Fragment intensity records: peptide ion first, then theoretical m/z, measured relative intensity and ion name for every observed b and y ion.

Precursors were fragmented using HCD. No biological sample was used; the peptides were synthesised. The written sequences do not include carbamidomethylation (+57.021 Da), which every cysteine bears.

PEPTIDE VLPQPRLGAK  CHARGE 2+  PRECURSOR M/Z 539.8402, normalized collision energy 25
1. 147.113 ... 11 <y1>
2. 213.160 ... 86 <b2>
3. 218.150 ... 2 <y2>
4. 275.171 ... 2 <y3>
5. 310.213 ... 2 <b3>
6. 385.238 ... 2 <y7++>
7. 388.255 ... 1 <y4>
8. 433.764 ... 999 <y8++>
9. 438.271 ... 6 <b4>
10. 490.306 ... 56 <y9++>
11. 544.357 ... 2 <y5>
12. 641.409 ... 75 <y6>
13. 691.425 ... 1 <b6>
14. 769.468 ... 11 <y7>
15. 866.521 ... 213 <y8>
16. 932.568 ... 4 <b9>

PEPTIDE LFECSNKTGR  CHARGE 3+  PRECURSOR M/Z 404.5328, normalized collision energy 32
1. 175.119 ... 774 <y1>
2. 232.140 ... 347 <y2>
3. 261.160 ... 136 <b2>
4. 331.683 ... 70 <y6++>
5. 333.188 ... 669 <y3>
6. 411.698 ... 743 <y7++>
7. 461.283 ... 436 <y4>
8. 476.219 ... 495 <y8++>
9. 549.753 ... 854 <y9++>
10. 575.326 ... 328 <y5>
11. 662.358 ... 999 <y6>
12. 822.389 ... 890 <y7>
13. 951.431 ... 161 <y8>

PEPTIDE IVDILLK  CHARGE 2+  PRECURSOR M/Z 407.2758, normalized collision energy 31
1. 147.113 ... 454 <y1>
2. 213.160 ... 287 <b2>
3. 260.197 ... 921 <y2>
4. 301.200 ... 4 <y5++>
5. 328.187 ... 764 <b3>
6. 350.734 ... 11 <y6++>
7. 373.281 ... 481 <y3>
8. 441.271 ... 381 <b4>
9. 486.365 ... 325 <y4>
10. 554.355 ... 56 <b5>
11. 601.392 ... 999 <y5>
12. 700.460 ... 698 <y6>

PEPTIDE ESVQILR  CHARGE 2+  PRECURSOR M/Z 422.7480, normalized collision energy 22
1. 175.119 ... 288 <y1>
2. 217.082 ... 106 <b2>
3. 265.176 ... 162 <y4++>
4. 288.203 ... 989 <y2>
5. 314.711 ... 296 <y5++>
6. 358.227 ... 26 <y6++>
7. 401.287 ... 999 <y3>
8. 444.209 ... 19 <b4>
9. 529.346 ... 935 <y4>
10. 557.293 ... 13 <b5>
11. 628.414 ... 279 <y5>
12. 670.377 ... 5 <b6>
13. 715.446 ... 66 <y6>

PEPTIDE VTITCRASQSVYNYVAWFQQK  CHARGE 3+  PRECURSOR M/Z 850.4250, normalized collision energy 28
1. 147.113 ... 95 <y1>
2. 201.123 ... 257 <b2>
3. 275.171 ... 111 <y2>
4. 403.230 ... 115 <y3>
5. 509.261 ... 89 <b9++>
6. 550.298 ... 499 <y4>
7. 552.777 ... 233 <b10++>
8. 602.311 ... 123 <b11++>
9. 736.378 ... 632 <y5>
10. 807.415 ... 999 <y6>
11. 822.396 ... 769 <b14++>
12. 871.930 ... 89 <b15++>
13. 889.456 ... 164 <b8>
14. 906.483 ... 672 <y7>
15. 1017.515 ... 132 <b9>
16. 1069.547 ... 414 <y8>
17. 1104.547 ... 341 <b10>
18. 1118.534 ... 546 <y18++>
19. 1175.076 ... 190 <y19++>
20. 1183.589 ... 315 <y9>
21. 1203.615 ... 496 <b11>
22. 1346.653 ... 414 <y10>
23. 1366.678 ... 137 <b12>
24. 1480.721 ... 89 <b13>

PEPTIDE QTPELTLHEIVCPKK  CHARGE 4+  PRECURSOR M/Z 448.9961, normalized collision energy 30
1. 147.113 ... 999 <y1>
2. 230.114 ... 163 <b2>
3. 275.208 ... 39 <y2>
4. 337.520 ... 147 <y8+++>
5. 372.261 ... 480 <y3>
6. 372.725 ... 30 <y6++>
7. 375.215 ... 30 <y9+++>
8. 408.897 ... 105 <y10+++>
9. 437.247 ... 35 <y7++>
10. 446.592 ... 38 <y11+++>
11. 505.776 ... 507 <y8++>
12. 521.957 ... 848 <y13+++>
13. 532.291 ... 320 <y4>
14. 562.318 ... 163 <y9++>
15. 612.842 ... 330 <y10++>
16. 631.360 ... 280 <y5>
17. 733.905 ... 318 <y12++>
18. 744.444 ... 225 <y6>
19. 873.486 ... 274 <y7>
20. 1010.545 ... 50 <y8>

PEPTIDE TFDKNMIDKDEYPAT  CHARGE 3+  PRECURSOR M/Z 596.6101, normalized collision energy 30
1. 120.066 ... 999 <y1>
2. 191.103 ... 69 <y2>
3. 249.123 ... 341 <b2>
4. 288.155 ... 442 <y3>
5. 364.150 ... 153 <b3>
6. 369.168 ... 24 <b6++>
7. 451.219 ... 17 <y4>
8. 483.223 ... 12 <b8++>
9. 492.245 ... 92 <b4>
10. 547.271 ... 28 <b9++>
11. 604.784 ... 174 <b10++>
12. 606.288 ... 164 <b5>
13. 669.306 ... 330 <b11++>
14. 737.329 ... 636 <b6>
15. 750.837 ... 739 <b12++>
16. 770.353 ... 46 <y13++>
17. 799.364 ... 41 <b13++>
18. 834.882 ... 148 <b14++>
19. 850.413 ... 215 <b7>
20. 938.410 ... 56 <y8>
21. 965.440 ... 140 <b8>
22. 1093.535 ... 20 <b9>
23. 1208.562 ... 15 <b10>
24. 1337.604 ... 19 <b11>
25. 1500.667 ... 12 <b12>

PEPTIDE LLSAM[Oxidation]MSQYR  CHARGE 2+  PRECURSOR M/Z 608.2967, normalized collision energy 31
1. 175.119 ... 111 <y1>
2. 227.175 ... 338 <b2>
3. 314.207 ... 71 <b3>
4. 338.182 ... 77 <y2>
5. 416.178 ... 120 <y6++>
6. 466.241 ... 37 <y3>
7. 495.213 ... 80 <y8++>
8. 551.755 ... 39 <y9++>
9. 553.273 ... 236 <y4>
10. 684.313 ... 211 <y5>
11. 831.349 ... 242 <y6>
12. 902.386 ... 159 <y7>
13. 989.418 ... 999 <y8>
14. 1102.502 ... 69 <y9>

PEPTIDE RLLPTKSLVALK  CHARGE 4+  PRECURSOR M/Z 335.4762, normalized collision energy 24
1. 147.113 ... 299 <y1>
2. 166.121 ... 26 <y3++>
3. 215.655 ... 26 <y4++>
4. 260.197 ... 193 <y2>
5. 270.192 ... 999 <b2>
6. 272.197 ... 14 <y5++>
7. 291.192 ... 8 <b5++>
8. 319.543 ... 247 <y9+++>
9. 331.234 ... 577 <y3>
10. 355.240 ... 11 <b6++>
11. 379.760 ... 34 <y7++>
12. 383.277 ... 453 <b3>
13. 398.756 ... 57 <b7++>
14. 430.284 ... 132 <y8++>
15. 455.298 ... 195 <b8++>
16. 478.811 ... 713 <y9++>
17. 480.329 ... 13 <b4>
18. 504.832 ... 9 <b9++>
19. 543.386 ... 19 <y5>
20. 581.377 ... 91 <b5>
21. 630.419 ... 156 <y6>
22. 709.472 ... 57 <b6>
23. 758.513 ... 126 <y7>
24. 796.504 ... 17 <b7>
25. 859.561 ... 106 <y8>

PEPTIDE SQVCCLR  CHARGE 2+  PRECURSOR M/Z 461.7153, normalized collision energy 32
1. 175.119 ... 122 <y1>
2. 216.098 ... 587 <b2>
3. 288.203 ... 45 <y2>
4. 304.636 ... 42 <y4++>
5. 315.166 ... 35 <b3>
6. 354.170 ... 12 <y5++>
7. 418.199 ... 2 <y6++>
8. 448.234 ... 172 <y3>
9. 608.264 ... 739 <y4>
10. 707.333 ... 999 <y5>
11. 835.391 ... 7 <y6>

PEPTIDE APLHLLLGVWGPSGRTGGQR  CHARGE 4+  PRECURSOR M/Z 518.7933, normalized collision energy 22
1. 305.830 ... 113 <y9+++>
2. 324.837 ... 49 <y10+++>
3. 366.199 ... 29 <y7++>
4. 379.750 ... 27 <b7++>
5. 386.864 ... 316 <y11+++>
6. 408.261 ... 33 <b8++>
7. 409.715 ... 28 <y8++>
8. 419.886 ... 25 <y12+++>
9. 457.795 ... 112 <b9++>
10. 458.241 ... 555 <y9++>
11. 486.752 ... 875 <y10++>
12. 550.834 ... 78 <b10++>
13. 579.345 ... 96 <b11++>
14. 579.792 ... 999 <y11++>
15. 629.326 ... 62 <y12++>
16. 645.408 ... 77 <b6>
17. 657.837 ... 136 <y13++>
18. 667.710 ... 32 <y19+++>
19. 699.898 ... 68 <b14++>
20. 714.379 ... 28 <y14++>
21. 758.492 ... 38 <b7>
22. 815.514 ... 210 <b8>
23. 914.582 ... 312 <b9>

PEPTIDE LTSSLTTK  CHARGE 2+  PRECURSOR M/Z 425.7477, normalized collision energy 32
1. 147.113 ... 82 <y1>
2. 215.139 ... 239 <b2>
3. 248.160 ... 234 <y2>
4. 302.171 ... 19 <b3>
5. 349.208 ... 322 <y3>
6. 389.203 ... 74 <b4>
7. 462.292 ... 84 <y4>
8. 549.324 ... 177 <y5>
9. 636.356 ... 999 <y6>
10. 737.404 ... 709 <y7>

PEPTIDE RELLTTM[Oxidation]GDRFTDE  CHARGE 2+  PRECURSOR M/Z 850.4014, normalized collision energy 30
1. 148.060 ... 30 <y1>
2. 263.087 ... 50 <y2>
3. 286.151 ... 59 <b2>
4. 364.135 ... 18 <y3>
5. 399.235 ... 34 <b3>
6. 511.203 ... 13 <y4>
7. 512.319 ... 76 <b4>
8. 595.303 ... 130 <b10++>
9. 613.367 ... 52 <b5>
10. 667.305 ... 347 <y5>
11. 668.838 ... 25 <b11++>
12. 719.361 ... 32 <b12++>
13. 776.875 ... 999 <b13++>
14. 839.353 ... 43 <y7>
15. 861.450 ... 36 <b7>
16. 1033.498 ... 134 <b9>
17. 1087.436 ... 18 <y9>
18. 1188.484 ... 13 <y10>

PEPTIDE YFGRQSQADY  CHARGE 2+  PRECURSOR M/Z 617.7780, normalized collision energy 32
1. 182.081 ... 873 <y1>
2. 297.108 ... 578 <y2>
3. 311.139 ... 193 <b2>
4. 368.145 ... 51 <y3>
5. 370.180 ... 49 <b6++>
6. 469.728 ... 49 <b8++>
7. 496.204 ... 31 <y4>
8. 524.262 ... 222 <b4>
9. 527.241 ... 137 <b9++>
10. 652.320 ... 128 <b5>
11. 739.352 ... 237 <b6>
12. 867.396 ... 583 <y7>
13. 867.411 ... 583 <b7>
14. 924.417 ... 999 <y8>
15. 938.448 ... 428 <b8>
16. 1053.475 ... 685 <b9>
17. 1071.485 ... 297 <y9>